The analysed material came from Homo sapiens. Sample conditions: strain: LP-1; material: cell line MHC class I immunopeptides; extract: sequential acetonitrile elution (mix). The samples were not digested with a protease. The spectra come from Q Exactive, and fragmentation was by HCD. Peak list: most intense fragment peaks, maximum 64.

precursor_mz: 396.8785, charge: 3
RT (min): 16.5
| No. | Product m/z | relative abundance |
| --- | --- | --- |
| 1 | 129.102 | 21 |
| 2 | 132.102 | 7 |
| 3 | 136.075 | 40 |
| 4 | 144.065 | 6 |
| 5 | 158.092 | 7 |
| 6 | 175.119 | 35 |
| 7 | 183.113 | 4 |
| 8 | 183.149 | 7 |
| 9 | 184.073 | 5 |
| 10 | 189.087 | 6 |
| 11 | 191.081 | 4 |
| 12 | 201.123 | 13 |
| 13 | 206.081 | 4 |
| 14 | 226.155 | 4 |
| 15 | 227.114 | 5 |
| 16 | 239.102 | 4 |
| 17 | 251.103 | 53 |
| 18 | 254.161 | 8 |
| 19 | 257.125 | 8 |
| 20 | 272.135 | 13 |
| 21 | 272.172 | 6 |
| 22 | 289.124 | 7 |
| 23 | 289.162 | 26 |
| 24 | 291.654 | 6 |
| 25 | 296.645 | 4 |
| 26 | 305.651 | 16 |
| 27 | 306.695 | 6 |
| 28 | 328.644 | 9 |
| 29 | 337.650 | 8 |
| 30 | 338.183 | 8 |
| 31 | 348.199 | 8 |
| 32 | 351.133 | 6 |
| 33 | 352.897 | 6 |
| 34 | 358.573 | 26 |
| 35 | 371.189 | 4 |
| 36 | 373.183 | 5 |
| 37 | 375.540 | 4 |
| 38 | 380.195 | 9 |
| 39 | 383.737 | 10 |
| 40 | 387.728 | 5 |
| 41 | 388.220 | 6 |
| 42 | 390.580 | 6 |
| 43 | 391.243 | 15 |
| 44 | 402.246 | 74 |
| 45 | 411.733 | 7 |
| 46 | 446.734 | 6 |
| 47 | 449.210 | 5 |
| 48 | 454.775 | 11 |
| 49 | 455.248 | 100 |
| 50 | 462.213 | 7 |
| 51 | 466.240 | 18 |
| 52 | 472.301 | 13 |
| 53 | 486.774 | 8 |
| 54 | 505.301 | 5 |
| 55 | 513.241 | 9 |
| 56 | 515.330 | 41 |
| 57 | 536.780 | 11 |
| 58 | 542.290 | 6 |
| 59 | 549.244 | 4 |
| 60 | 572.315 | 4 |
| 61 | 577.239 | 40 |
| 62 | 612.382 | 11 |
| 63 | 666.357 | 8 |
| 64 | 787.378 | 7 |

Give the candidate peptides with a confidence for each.
DTRM[+15.9949]GPLINR
Assignment confidence: 0.90
Close rivals: none found

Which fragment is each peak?
158.092 -> y1-NH3 | 175.119 -> y1 | 189.087 -> a2 | 272.135 -> y2-NH3 | 289.124 -> b5++ | 289.162 -> y2 | 306.695 -> y5++ | 328.644 -> b6-H2O++ | 337.650 -> b6++ | 373.183 -> b3 | 402.246 -> y3 | 454.775 -> y8-CH4SO++ | 462.213 -> int. TRM[+15.9949]G | 486.774 -> y8++ | 513.241 -> b5-CH4SO | 515.330 -> y4 | 549.244 -> a5 | 577.239 -> b5 | 612.382 -> y5 | 787.378 -> b7

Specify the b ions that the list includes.
b3, b5, b6 and b7.

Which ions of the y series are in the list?
y1, y2, y3, y4, y5 and y8.

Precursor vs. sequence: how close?
From the calculated m/z, 396.8766, an error of +4.7 ppm follows.

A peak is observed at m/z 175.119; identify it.
The signal at m/z 175.119 is annotated y1: the last residue (R), charge 1+.